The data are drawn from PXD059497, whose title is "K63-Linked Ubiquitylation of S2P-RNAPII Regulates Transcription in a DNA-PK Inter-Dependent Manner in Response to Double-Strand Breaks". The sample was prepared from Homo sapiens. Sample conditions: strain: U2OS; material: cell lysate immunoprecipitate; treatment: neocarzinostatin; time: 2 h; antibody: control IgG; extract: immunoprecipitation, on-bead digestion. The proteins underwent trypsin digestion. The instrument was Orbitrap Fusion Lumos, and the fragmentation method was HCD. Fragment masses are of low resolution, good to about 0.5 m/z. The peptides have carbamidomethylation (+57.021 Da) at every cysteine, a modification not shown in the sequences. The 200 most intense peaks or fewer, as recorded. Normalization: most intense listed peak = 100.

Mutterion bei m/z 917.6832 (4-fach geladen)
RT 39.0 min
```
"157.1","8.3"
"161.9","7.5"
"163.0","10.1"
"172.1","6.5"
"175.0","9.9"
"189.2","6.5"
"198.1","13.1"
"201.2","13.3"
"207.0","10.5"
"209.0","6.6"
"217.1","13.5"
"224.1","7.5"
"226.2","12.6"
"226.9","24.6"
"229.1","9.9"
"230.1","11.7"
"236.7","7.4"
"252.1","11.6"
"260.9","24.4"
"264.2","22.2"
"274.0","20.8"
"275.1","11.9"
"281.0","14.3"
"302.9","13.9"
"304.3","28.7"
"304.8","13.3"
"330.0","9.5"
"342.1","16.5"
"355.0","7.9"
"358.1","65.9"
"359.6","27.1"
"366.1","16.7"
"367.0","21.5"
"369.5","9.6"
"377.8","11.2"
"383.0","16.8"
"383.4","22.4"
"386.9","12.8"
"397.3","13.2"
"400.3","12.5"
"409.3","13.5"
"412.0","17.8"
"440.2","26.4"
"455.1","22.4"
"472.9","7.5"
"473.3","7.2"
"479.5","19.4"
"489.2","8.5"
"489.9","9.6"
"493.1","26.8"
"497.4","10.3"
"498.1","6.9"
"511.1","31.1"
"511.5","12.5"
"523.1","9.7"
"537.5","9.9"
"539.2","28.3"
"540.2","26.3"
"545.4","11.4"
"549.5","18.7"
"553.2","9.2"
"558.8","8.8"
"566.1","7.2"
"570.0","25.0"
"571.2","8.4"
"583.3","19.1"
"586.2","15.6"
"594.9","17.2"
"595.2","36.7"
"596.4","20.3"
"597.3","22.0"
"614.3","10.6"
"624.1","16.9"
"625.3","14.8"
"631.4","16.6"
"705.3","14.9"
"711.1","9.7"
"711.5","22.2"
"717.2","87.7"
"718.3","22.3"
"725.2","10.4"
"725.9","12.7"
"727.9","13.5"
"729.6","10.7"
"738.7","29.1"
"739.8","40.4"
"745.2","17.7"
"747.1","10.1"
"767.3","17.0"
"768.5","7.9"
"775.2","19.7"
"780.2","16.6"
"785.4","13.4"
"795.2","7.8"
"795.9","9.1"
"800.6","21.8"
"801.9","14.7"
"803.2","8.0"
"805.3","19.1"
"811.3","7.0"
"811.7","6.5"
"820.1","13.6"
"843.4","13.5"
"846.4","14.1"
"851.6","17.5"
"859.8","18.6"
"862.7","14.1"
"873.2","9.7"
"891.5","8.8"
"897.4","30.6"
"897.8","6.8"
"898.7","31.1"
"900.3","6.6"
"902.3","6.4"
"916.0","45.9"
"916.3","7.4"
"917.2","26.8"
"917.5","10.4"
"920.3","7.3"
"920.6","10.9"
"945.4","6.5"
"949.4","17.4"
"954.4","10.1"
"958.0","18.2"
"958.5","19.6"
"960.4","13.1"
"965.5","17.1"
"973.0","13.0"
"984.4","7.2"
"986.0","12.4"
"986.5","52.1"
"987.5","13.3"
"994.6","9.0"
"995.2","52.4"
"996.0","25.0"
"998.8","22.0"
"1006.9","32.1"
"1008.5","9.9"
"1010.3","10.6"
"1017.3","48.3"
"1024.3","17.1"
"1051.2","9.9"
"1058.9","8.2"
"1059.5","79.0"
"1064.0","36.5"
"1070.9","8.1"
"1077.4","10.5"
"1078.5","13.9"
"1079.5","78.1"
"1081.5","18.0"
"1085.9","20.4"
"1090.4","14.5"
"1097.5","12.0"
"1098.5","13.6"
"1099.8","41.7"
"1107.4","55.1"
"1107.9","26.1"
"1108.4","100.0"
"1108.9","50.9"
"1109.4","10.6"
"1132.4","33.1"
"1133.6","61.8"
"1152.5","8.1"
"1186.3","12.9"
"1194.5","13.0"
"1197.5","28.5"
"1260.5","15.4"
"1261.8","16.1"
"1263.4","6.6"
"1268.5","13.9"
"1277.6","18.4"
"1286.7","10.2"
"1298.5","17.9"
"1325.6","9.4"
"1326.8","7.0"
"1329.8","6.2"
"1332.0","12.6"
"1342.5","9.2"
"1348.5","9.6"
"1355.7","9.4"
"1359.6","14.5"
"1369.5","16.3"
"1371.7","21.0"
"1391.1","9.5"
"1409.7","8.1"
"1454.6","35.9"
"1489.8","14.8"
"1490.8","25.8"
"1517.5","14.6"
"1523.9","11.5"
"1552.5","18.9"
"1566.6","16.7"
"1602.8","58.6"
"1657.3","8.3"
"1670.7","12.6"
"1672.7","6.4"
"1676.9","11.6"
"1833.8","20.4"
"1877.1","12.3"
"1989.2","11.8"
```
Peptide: TSNHVGN(deam)GEISPMEPQGTLDITQQDTAKGDQLER (fairly confident)
Chemical formula: C150H243N45O60S
Calculated mass: 3666.7068 Da
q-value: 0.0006
Identified fragments: 175.0 y1, 304.3 y2, 209.0 y3++, 545.4 y4, 717.2 y6, 1017.3 y9, 1132.4 y10, 1260.5 y11, 1489.8 y13, 1602.8 y14, 995.2 y18++, 1059.5 y19++, 1107.4 y20++, 1329.8 y24++, 189.2 b2, 440.2 b4, 539.2 b5, 711.1 b7, 897.4 b9, 1010.3 b10, 1097.5 b11, 1194.5 b12, 1325.6 b13, 1454.6 b14, 727.9 b14++, 1268.5 b24++, 984.4 b28+++, 157.1 y1-H2O, 718.3 y6 isotope, 1326.8 b13 isotope